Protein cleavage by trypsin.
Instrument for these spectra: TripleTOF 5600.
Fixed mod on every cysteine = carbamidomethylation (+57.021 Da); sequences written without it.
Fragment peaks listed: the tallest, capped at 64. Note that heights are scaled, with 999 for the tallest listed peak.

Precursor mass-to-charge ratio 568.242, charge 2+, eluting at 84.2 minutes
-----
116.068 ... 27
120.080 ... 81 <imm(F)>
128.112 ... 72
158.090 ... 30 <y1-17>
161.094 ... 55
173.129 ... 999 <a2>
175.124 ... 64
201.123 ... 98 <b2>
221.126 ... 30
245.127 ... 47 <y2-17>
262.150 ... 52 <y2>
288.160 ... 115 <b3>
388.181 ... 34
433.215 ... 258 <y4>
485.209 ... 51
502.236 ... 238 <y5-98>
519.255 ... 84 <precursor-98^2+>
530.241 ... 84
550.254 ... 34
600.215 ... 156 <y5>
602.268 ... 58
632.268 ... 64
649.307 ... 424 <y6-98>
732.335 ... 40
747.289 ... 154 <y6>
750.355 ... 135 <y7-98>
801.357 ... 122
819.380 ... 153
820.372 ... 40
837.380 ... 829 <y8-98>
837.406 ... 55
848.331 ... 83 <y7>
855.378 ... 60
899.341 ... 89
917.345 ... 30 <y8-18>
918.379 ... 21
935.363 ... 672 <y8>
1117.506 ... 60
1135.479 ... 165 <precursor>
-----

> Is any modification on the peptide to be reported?
Yes, as follows: phosphorylation on S6.

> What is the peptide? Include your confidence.
SISTFS[Phospho]GNSR, secure